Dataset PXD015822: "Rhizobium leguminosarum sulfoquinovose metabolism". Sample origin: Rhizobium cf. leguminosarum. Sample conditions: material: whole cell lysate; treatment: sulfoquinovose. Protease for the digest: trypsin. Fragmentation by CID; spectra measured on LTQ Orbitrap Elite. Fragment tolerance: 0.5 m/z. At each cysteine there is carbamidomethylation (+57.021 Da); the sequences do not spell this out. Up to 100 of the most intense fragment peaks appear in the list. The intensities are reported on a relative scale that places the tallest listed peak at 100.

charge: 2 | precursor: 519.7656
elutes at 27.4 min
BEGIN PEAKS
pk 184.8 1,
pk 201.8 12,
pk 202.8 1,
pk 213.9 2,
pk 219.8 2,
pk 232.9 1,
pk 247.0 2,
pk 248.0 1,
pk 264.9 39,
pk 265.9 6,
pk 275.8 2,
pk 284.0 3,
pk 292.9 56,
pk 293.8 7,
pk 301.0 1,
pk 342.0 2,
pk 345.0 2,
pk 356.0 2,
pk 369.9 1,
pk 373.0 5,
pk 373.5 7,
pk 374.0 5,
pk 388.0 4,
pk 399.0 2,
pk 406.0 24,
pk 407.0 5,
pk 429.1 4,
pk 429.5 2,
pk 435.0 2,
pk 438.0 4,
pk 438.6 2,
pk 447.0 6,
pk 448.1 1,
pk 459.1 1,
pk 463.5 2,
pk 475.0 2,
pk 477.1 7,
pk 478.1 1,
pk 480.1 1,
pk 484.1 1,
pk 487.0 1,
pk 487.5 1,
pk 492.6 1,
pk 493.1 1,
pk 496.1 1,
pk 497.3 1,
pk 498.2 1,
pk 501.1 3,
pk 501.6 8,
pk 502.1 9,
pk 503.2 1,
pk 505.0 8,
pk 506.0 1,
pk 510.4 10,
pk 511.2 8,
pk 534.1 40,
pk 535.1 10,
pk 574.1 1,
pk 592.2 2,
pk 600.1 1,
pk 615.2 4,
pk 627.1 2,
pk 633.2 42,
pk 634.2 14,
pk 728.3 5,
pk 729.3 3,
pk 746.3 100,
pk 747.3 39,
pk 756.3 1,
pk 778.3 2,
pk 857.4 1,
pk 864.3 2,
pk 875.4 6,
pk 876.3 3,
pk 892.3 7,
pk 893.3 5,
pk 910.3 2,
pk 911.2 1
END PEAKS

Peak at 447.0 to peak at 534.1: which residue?
Gap of 87.1 observed, consistent with residue mass 87.0 for serine (S).

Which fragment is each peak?
284.0 y2
447.0 y3
534.1 y4
633.2 y5
746.3 y6
373.5 y6(2+)
875.4 y7
292.9 b2
406.0 b3
505.0 b4
892.3 b7
615.2 y5-H2O
728.3 y6-H2O
388.0 b3-H2O
264.9 a2
510.4 prec-H2O(2+)
407.0 b3 isotope
448.1 y3 isotope
506.0 b4 isotope
535.1 y4 isotope
634.2 y5 isotope
747.3 y6 isotope
876.3 y7 isotope
893.3 b7 isotope

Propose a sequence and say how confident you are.
YELVSYHK (very high, 99%)